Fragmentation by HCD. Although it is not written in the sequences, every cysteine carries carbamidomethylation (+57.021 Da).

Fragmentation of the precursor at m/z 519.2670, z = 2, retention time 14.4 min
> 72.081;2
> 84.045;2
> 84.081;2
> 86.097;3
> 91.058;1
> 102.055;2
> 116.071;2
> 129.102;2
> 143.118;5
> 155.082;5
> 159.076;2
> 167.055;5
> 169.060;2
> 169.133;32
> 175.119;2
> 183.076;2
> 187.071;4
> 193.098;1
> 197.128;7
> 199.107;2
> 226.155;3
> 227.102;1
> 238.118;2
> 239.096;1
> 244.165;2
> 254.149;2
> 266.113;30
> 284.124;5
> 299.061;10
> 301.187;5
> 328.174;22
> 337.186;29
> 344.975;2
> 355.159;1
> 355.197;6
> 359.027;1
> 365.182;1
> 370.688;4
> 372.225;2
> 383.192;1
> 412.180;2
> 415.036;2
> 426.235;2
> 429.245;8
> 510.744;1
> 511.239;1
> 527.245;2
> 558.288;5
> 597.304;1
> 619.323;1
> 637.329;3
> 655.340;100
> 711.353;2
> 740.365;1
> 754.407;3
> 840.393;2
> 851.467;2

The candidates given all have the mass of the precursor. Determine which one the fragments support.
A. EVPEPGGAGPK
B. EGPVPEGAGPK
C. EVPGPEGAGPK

B fits best. Ion matches (b and y): 4 for A, 13 for B and 8 for C.

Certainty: 99%
Ion assignments: 72.08 is Imm-V; 84.05 is Imm-E-H2O; 84.08 is Imm-K-NH3; 102.06 is a1; 129.10 is y1-H2O; 155.08 is internal GP; 159.08 is a2; 169.06 is b2-H2O; 169.13 is internal PV-CO; 187.07 is b2; 197.13 is internal PV; 199.11 is internal PE-CO; 226.16 is y2-H2O; 227.10 is internal PE; 244.17 is y2; 254.15 is internal GPV; 266.11 is b3-H2O; 284.12 is b3; 301.19 is y3; 328.17 is y7(2+); 355.16 is internal PEGA; 355.20 is y4-NH3; 365.18 is b4-H2O; 372.23 is y4; 383.19 is b4; 412.18 is internal PEGAG; 426.24 is y9(2+); 429.25 is y5; 558.29 is y6; 637.33 is y7-H2O; 655.34 is y7; 754.41 is y8; 851.47 is y9